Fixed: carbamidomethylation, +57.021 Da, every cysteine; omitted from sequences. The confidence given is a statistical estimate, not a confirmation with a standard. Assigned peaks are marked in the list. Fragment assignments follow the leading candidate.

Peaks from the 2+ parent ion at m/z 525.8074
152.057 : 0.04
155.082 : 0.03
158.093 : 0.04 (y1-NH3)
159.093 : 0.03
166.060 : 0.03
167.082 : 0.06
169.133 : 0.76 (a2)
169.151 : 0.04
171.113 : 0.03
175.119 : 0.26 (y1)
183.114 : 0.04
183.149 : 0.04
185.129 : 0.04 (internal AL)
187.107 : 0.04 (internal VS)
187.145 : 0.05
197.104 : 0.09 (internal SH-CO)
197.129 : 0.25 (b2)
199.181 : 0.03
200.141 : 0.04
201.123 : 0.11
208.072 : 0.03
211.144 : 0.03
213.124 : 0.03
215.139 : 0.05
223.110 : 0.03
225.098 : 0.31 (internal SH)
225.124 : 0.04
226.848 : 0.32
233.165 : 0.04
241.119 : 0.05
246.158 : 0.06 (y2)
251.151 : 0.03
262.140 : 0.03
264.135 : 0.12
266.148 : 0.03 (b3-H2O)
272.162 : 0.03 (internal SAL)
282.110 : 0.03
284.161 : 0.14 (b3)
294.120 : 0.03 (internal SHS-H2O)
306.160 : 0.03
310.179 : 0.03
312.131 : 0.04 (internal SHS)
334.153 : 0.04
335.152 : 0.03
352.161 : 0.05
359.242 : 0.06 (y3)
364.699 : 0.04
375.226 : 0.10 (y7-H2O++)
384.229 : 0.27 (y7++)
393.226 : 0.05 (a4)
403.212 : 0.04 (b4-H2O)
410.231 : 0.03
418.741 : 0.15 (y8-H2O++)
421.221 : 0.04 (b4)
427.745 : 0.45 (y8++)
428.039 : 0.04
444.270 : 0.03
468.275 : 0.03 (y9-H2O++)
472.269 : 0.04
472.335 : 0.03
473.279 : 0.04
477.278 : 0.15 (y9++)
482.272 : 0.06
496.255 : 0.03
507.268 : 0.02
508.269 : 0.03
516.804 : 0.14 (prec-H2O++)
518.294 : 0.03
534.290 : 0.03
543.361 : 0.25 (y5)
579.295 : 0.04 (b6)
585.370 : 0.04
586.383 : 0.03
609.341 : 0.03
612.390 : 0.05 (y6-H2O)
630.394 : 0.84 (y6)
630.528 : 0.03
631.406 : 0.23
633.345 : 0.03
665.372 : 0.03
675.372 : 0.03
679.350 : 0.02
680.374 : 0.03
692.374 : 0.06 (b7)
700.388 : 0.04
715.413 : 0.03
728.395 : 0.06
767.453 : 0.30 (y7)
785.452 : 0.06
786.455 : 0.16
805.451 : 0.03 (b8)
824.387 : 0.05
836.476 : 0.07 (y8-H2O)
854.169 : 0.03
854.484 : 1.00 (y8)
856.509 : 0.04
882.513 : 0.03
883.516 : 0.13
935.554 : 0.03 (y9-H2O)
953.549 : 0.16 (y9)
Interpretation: PVSHSALIAR (confidence 99%)
Mods: none; Chemical formula: C46H79N15O13; Calculated monoisotopic mass: 1049.5982 Da; Mass error: +2.0 ppm; Backbone bonds with an ion: 9 of 9; Protein match: PEP-dependent dihydroxyacetone kinase, phosphoryl donor subunit DhaM (dhaM, P37349); Protein positions: 427-436; Precursor neutral mass: 1049.600 Da; Cleavage: one end was not made by the enzyme; Residues the ladder does not order: none

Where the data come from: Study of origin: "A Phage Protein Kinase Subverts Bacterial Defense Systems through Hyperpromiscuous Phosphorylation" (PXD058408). The origin of the sample is Escherichia coli. Sample conditions: material: cells. Digestion protease: trypsin. Fragmentation by HCD.